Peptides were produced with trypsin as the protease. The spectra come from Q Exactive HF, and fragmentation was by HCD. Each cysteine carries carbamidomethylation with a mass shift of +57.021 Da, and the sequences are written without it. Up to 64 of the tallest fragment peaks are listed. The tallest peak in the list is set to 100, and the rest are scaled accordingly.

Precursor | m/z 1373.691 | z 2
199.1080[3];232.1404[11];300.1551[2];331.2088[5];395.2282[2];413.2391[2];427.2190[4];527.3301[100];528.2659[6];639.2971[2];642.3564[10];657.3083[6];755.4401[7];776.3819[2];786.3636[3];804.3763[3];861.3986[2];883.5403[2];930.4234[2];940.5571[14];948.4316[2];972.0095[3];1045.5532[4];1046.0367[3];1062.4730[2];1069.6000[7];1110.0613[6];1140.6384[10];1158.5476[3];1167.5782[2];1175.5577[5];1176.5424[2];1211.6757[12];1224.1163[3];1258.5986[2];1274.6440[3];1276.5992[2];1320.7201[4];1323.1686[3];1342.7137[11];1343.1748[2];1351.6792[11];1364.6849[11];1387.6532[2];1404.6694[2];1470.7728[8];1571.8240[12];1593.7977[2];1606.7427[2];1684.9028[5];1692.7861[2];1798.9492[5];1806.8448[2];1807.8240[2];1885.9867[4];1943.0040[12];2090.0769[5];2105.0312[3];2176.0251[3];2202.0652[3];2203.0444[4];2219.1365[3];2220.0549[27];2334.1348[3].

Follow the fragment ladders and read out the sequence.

A neutral mass of 2745.367 Da follows from the precursor at m/z 1373.691 with charge 2+.

y series read C-terminus first; origin at water plus a proton (19.018):
y2 232.1404: +213.1226 = perhaps G + R, or N + V (order unknown)
y3 331.2088: +99.0684 = V
y5 527.3301: +196.1213 = perhaps P + V (order unknown)
y6 642.3564: +115.0263 = D
y7 755.4401: +113.0837 = L/I
y8 883.5403: +128.1002 = K
y9 940.5571: +57.0168 = G
y10 1069.6000: +129.0429 = E
y11 1140.6384: +71.0384 = A
y12 1211.6757: +71.0373 = A
y13 1342.7137: +131.0380 = M
y14 1470.7728: +128.0591 = Q
y15 1571.8240: +101.0512 = T
y16 1684.9028: +113.0788 = L/I
y17 1798.9492: +114.0464 = N
y18 1885.9867: +87.0375 = S
y19 1943.0040: +57.0173 = G
y20 2090.0769: +147.0729 = F
y22 2334.1348: +244.0579 = perhaps D + E (order unknown)
From the last y ion to the whole peptide (MH+): 412.24 = an unread stretch

b ladder as read from the N-terminus, with a proton (1.007) as the base:
b2 199.1080: +198.1007 = perhaps P + T (order unknown)
b3 300.1551: +101.0471 = T
b4 413.2391: +113.0840 = L/I
b5 528.2659: +115.0268 = D
b6 657.3083: +129.0424 = E
b7 804.3763: +147.0680 = F
b8 861.3986: +57.0223 = G
b9 948.4316: +87.0330 = S
b10 1062.4730: +114.0414 = N
b11 1175.5577: +113.0847 = L/I
b12 1276.5992: +101.0415 = T
b13 1404.6694: +128.0702 = Q
b15 1606.7427: +202.0733 = perhaps A + M, or D + S (order unknown)
b 2105.0312: +498.2885 = an unread stretch
b 2220.0549: +115.0237 = D

That gives {198.1007}TLDEFGSNLTQMAAEGKLD{196.1213}V{213.1226}; these steps do not settle the rest. I and L are not distinguished.

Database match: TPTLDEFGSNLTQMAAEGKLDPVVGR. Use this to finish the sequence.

TP weighs 198.100, for the gap of 198.1007.
PV weighs 196.121, for the gap of 196.1213.
GR weighs 213.123, for the gap of 213.1226.
Calculated mass 2745.364 Da; observed 2745.367 Da.

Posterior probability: 99%
Assignments:
527.33	y5
2220.05	b21
940.56	y9
1571.82	y15
1943.00	y19
1211.68	y12
1342.71	y13
1364.68	parent-H2O^2
232.14	y2
642.36	y6
1140.64	y11
1470.77	y14
755.44	y7
1069.60	y10
528.27	b5
657.31	b6
1110.06	y21^2
1684.90	y16
331.21	y3
2090.08	y20
1798.95	y17
1175.56	b11
2203.04	b21-NH3
1885.99	y18
427.22	int. PTLD
804.38	b7
2334.13	y22
199.11	b2
2105.03	b20
786.36	b7-H2O
1274.64	y24^2
1323.17	y25^2
972.01	y19^2
1224.12	y23^2
639.30	b6-H2O
1606.74	b15
1276.60	b12
300.16	b3
1062.47	b10
1167.58	y22^2
1404.67	b13
883.54	y8
1258.60	b12-H2O
948.43	b9
861.40	b8
776.38	a7
395.23	b4-H2O
413.24	b4
930.42	b9-H2O